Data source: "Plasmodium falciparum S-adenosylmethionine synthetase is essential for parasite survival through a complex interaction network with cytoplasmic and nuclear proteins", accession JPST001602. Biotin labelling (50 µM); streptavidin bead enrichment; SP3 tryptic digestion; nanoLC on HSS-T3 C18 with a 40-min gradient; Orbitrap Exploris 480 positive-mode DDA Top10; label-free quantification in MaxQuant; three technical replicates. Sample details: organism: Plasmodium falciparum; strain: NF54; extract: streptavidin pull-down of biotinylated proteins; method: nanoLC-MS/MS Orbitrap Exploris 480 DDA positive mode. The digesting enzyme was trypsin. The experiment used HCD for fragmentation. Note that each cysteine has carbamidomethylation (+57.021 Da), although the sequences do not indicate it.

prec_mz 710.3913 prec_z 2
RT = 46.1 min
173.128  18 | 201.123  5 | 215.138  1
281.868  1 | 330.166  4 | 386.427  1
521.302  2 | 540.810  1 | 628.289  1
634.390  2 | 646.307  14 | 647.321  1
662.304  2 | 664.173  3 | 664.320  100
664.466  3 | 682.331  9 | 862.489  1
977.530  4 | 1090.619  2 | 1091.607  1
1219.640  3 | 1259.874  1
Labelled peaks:
- 173.13: a2+
- 201.12: b2+
- 330.17: b3+
- 521.30: y4+
- 634.39: y5+
- 862.49: y7+
- 977.53: y8+
- 1090.62: y9+
- 1219.64: y10+
Top hit: SIEIDDIINIFK (very high)
Modified residues: none | Matched intensity: 23% | Backbone bonds with an ion: 6 of 11 | Specificity: one end was not made by the enzyme